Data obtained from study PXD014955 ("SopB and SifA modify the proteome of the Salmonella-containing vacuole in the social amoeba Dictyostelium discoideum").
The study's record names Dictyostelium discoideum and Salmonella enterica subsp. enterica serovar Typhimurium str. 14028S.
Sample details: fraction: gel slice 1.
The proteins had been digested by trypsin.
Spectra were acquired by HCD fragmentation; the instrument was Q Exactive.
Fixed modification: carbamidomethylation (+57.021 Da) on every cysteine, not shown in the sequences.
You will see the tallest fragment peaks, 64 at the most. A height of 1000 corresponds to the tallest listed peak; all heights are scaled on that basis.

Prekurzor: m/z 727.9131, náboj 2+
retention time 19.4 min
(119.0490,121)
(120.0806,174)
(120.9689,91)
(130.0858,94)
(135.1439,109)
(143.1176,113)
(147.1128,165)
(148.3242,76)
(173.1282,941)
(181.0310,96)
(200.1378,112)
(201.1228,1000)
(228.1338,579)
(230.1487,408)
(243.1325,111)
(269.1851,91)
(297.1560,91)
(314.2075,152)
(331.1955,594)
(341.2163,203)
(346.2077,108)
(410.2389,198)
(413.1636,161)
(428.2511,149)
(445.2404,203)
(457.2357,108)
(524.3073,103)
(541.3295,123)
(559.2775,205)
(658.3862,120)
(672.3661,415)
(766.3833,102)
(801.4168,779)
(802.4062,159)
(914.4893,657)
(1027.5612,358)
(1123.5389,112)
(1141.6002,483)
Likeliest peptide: SLINLLELNNPSK (confidence 99%)
Calculated monoisotopic mass: 1453.8140 Da
Precursor mass error: -1.6 ppm
Matched intensity: 77%
Bond coverage: 10 of 12
From protein: Frizzled and smoothened-like protein H (fslH, Q556C6)
Residues: 72-84
Annotation: 130.0858 [y1-NH3], 147.1128 [y1], 173.1282 [a2], 200.1378 [internal IN-CO], 201.1228 [b2], 228.1338 [internal IN], 243.1325 [internal LE], 314.2075 [b3], 331.1955 [y3], 341.2163 [internal LIN], 410.2389 [b4-H2O], 428.2511 [b4], 445.2404 [y4], 524.3073 [b5-NH3], 541.3295 [b5], 559.2775 [y5], 672.3661 [y6], 801.4168 [y7], 914.4893 [y8], 1027.5612 [y9], 1141.6002 [y10]